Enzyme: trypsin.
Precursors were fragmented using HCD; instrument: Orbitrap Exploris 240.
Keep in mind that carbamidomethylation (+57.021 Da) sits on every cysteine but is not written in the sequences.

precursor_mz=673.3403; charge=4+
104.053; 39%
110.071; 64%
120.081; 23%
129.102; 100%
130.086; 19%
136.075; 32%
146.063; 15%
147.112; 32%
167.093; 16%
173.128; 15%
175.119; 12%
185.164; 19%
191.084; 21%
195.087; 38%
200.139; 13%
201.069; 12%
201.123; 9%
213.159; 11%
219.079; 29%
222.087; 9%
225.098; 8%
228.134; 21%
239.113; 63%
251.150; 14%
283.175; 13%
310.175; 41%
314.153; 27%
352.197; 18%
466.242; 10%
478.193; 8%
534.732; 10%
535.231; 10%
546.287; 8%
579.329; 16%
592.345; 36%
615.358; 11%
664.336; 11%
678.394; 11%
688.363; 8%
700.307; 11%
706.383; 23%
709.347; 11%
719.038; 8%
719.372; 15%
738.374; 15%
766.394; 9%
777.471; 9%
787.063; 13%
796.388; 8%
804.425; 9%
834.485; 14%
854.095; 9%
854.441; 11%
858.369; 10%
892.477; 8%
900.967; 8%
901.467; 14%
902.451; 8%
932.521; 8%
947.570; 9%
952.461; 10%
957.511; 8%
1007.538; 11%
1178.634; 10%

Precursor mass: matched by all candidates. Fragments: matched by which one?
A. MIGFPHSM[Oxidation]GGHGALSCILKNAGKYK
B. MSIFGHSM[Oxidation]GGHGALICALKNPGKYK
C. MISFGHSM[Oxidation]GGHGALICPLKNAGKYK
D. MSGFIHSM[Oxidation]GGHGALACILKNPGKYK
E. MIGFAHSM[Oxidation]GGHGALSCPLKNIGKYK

B
In terms of matched b and y ions, the counts are 2 for A, 12 for B, 7 for C, 10 for D and 2 for E.

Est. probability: 0.99
Assignments: {"y(1)": 147.112, "y(2)": 310.175, "y(5)": 592.345, "y(6)": 706.383, "y(7)": 834.485, "y(8)": 947.570, "y(10)": 1178.634, "y(17)++": 892.477, "y(20)+++": 719.038, "y(22)+++": 787.063, "b(2)": 219.079, "b(14)++": 700.307, "y(1)-H2O": 129.102, "y(1)-NH3": 130.086, "b(2)-H2O": 201.069, "b(3)-H2O": 314.153, "a(2)": 191.084, "int. GH-CO": 167.093, "int. SI-CO": 173.128, "int. GH": 195.087, "int. SI": 201.123, "int. HS": 225.098, "int. PGK": 283.175, "imm. M": 104.053, "imm. H": 110.071, "imm. F": 120.081, "imm. Y": 136.075, "y(20)+++ 13C": 719.372}